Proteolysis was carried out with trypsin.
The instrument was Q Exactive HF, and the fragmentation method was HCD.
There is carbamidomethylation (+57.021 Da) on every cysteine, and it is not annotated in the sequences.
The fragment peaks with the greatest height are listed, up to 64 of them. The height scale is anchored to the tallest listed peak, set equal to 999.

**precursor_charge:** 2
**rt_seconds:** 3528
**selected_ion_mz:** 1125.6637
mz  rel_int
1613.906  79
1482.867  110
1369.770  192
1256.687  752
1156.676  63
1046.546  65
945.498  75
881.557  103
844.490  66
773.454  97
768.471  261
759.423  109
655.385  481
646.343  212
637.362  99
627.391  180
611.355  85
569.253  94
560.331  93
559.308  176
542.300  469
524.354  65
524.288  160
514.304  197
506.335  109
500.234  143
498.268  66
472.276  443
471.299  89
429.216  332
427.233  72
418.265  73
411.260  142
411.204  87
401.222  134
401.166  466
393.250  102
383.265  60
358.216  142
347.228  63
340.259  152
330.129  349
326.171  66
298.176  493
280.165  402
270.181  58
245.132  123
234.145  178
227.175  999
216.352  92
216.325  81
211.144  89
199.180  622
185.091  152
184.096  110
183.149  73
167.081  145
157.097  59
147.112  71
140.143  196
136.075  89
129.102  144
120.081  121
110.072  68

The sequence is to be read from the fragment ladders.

Precursor m/z 1125.6637 at 2+ works out to 2249.313 Da neutral mass.

y series read C-terminus first; origin at water plus a proton (19.018):
y1 147.112: +128.094 = K
y ion 472.276: +325.164 = an open gap
y ion 559.308: +87.032 = S
y ion 646.343: +87.035 = S
y ion 759.423: +113.080 = L/I
y ion 945.498: +186.075 = W
y ion 1046.546: +101.048 = T
y ion 1256.687: +210.141 = a gap that may be L/I + P (this step gives no order)
y ion 1369.770: +113.083 = L/I
y ion 1482.867: +113.097 = L/I
y ion 1613.906: +131.039 = M
The whole peptide (MH+) lies 636.41 above the last y ion, matching an open gap

With a proton (1.007) as the starting point, the b ladder from the N-terminus reads:
b2 227.175: +226.168 = a mass that would fit L/I + L/I
b3 340.259: +113.084 = L/I
b5 524.354: +184.095 = a gap that may be P + S (this step gives no order)
b7 768.471: +244.117 = a gap that may be F + P, or L/I + M (this step gives no order)
b8 881.557: +113.086 = L/I

Across the two ladders, b 524.354 to the complement of y 1613.906: 113.07 = L/I

The steps fix [gap 226.168]L[gap 184.095]LMLL[gap 210.141]TWLSS[gap 325.164]K, where a mass stands for residues that they leave open. L is written for L/I.

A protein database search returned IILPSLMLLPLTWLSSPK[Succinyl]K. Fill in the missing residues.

Gap 226.168 -> II (226.168)
Gap 184.095 -> PS (184.085)
Gap 210.141 -> PL (210.137)
Gap 325.164 -> PK[Succinyl] (325.164)
Total: 2249.311 Da calculated, 2249.313 Da from the precursor.

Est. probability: 99%
Peak identities: 129.102 y(1)-H2O, 147.112 y(1), 199.180 a(2), 227.175 b(2), 280.165 internal LPS-H2O, 298.176 internal LPS, 340.259 b(3), 358.216 internal LML, 401.222 internal LTW, 411.260 internal ILPS, 429.216 internal PSLM, 471.299 internal LMLL, 472.276 y(3), 498.268 internal PLTW, 500.234 internal SSPK[Succinyl], 506.335 b(5)-H2O, 514.304 internal LTWL, 524.354 b(5), 542.300 internal PSLML, 559.308 y(4), 611.355 internal PLTWL, 646.343 y(5), 655.385 internal PSLMLL, 759.423 y(6), 768.471 b(7), 881.557 b(8), 945.498 y(7), 1046.546 y(8), 1256.687 y(10), 1369.770 y(11), 1482.867 y(12), 1613.906 y(13)